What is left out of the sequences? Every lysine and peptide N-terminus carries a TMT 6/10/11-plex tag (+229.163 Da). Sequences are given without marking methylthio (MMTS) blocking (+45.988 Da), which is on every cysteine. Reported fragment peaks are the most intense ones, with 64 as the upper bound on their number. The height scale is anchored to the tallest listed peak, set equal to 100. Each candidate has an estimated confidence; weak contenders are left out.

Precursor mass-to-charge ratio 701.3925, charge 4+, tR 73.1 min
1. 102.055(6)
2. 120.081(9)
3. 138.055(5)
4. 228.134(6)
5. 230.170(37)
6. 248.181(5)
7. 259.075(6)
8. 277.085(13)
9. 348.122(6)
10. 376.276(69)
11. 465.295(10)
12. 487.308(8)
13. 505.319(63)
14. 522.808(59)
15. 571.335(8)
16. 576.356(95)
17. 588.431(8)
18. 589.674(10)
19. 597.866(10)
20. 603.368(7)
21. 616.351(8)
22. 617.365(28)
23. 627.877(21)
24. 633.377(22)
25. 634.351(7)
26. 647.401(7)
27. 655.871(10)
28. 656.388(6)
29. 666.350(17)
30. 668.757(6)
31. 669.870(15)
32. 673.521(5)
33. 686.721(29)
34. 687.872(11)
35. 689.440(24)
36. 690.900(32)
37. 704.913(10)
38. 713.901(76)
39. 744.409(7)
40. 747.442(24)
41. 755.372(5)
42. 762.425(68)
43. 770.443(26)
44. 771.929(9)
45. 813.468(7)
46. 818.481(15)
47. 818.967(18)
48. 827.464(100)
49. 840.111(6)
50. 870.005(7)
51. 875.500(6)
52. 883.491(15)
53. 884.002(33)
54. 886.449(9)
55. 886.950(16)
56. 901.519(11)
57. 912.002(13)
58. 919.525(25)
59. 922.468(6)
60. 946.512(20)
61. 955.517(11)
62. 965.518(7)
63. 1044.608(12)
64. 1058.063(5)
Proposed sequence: LNKDDPIGN[Deamidated]INLAM[Oxidation]EIAEK
Estimated confidence: 98%
Not ruled out: none close
Molecular formula: C114[13C]12H211N26[15N]3O39S
Theoretical neutral mass: 2801.5453 Da
Explained intensity: 60%
Species: Mus musculus
Identified fragments:
  102.055 imm(E)
  228.134 internal IN
  230.170 whole tag
  259.075 internal M[Oxidation]E-18
  277.085 internal M[Oxidation]E
  348.122 internal AM[Oxidation]E
  376.276 y_1
  465.295 b_4^2+
  487.308 y_2-18
  505.319 y_2
  522.808 b_5^2+
  571.335 b_6^2+
  576.356 y_3
  627.877 b_7^2+
  656.388 b_8^2+
  689.440 y_4
  713.901 b_9^2+
  770.443 b_10^2+
  818.481 y_5
  827.464 b_11^2+
  875.500 b_12-17^2+
  884.002 b_12^2+
  901.519 y_6-64
  919.525 b_13^2+
  965.518 y_6
  1044.608 b_5

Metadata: The sample derives from Mus musculus. Recorded for this sample: strain: C57BL/6J; material: quadriceps muscle; extract: TiO2 phosphopeptide enrichment (acetyl-lysine flow-through); sex: male; mixed groups: young, aged, aged + Corylin, pooled reference. The proteins had been digested by trypsin. Data were collected on Orbitrap Fusion Lumos.